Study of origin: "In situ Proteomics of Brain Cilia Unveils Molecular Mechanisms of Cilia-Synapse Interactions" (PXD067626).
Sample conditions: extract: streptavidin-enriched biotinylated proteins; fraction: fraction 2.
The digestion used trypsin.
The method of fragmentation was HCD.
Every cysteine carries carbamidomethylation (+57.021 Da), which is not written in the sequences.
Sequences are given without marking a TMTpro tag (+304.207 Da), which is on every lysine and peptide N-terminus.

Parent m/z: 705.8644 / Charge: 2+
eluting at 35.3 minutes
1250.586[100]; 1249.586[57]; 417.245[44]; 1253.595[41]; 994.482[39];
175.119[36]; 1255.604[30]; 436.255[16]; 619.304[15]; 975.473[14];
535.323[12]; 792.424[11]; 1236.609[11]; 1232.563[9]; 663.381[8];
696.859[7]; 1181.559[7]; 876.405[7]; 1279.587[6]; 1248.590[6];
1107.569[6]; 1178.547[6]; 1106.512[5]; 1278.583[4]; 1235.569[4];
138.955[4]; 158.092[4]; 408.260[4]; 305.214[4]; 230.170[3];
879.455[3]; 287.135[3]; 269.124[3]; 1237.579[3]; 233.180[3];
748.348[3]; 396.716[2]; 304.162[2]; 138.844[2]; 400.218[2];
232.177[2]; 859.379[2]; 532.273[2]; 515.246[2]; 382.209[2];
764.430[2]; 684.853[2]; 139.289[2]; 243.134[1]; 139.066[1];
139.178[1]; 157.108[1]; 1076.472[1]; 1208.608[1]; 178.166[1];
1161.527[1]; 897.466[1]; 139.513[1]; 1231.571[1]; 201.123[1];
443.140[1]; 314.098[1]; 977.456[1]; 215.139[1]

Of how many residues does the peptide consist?
9 residues in total.

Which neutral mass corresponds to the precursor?
M = (m/z − 1.00728) × 2 = 1409.714 Da.

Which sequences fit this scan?
  MVQESDLER, 99%

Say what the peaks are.
157.108 y1-H2O, 158.092 y1-NH3, 175.119 y1, 215.139 int. LE-CO, 243.134 int. LE, 287.135 y2-NH3, 304.162 y2, 305.214 whole tag, 400.218 y3-NH3, 408.260 a1, 417.245 y3, 436.255 b1, 515.246 y4-NH3, 532.273 y4, 535.323 b2, 619.304 y5, 663.381 b3, 696.859 p-H2O 2+, 748.348 y6, 764.430 a4, 792.424 b4, 859.379 y7-NH3, 876.405 y7, 879.455 b5, 975.473 y8, 977.456 b6-NH3, 994.482 b6, 1107.569 b7, 1208.608 a8, 1236.609 b8

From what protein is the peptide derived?
Alpha-1,3/1,6-mannosyltransferase ALG2 (Alg2, Q9DBE8), residues 287 to 295.